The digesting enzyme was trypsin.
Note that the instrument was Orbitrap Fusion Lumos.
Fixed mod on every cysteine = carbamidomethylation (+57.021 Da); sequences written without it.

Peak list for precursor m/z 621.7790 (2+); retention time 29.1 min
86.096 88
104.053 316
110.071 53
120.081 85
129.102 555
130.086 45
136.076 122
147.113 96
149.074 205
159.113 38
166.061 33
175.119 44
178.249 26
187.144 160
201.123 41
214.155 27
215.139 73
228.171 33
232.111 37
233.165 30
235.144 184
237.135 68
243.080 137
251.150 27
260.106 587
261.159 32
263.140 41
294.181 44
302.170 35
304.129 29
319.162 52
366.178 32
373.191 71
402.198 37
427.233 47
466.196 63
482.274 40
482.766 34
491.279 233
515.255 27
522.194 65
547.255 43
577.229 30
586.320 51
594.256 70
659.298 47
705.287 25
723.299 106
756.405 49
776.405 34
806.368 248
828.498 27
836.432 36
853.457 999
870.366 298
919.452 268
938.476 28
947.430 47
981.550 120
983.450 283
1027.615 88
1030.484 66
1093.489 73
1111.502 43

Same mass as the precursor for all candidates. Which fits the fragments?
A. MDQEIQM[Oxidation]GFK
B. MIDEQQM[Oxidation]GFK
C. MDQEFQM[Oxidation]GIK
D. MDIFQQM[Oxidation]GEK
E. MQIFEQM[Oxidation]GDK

MQIFEQM[Oxidation]GDK, listed as E. b and y ions matched to peaks: 3 for A, 3 for B, 2 for C, 2 for D and 10 for E.

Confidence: very strong, 99%
Matched peaks:
mz,ion
260.106,b2
129.102,y1-H2O
104.053,imm(M)
870.366,y7
983.450,y8
919.452,y8-CH4SO
806.368,y7-CH4SO
243.080,b2-NH3
723.299,y6
147.113,y1
86.096,imm(L/I)
120.081,imm(F)
1093.489,y9-H2O
373.191,b3
594.256,y5
466.196,y4
319.162,y3
659.298,y6-CH4SO
130.086,y1-NH3
1111.502,y9
547.255,y9-H2O 2+
232.111,a2
402.198,y4-CH4SO
577.229,y5-NH3
705.287,y6-H2O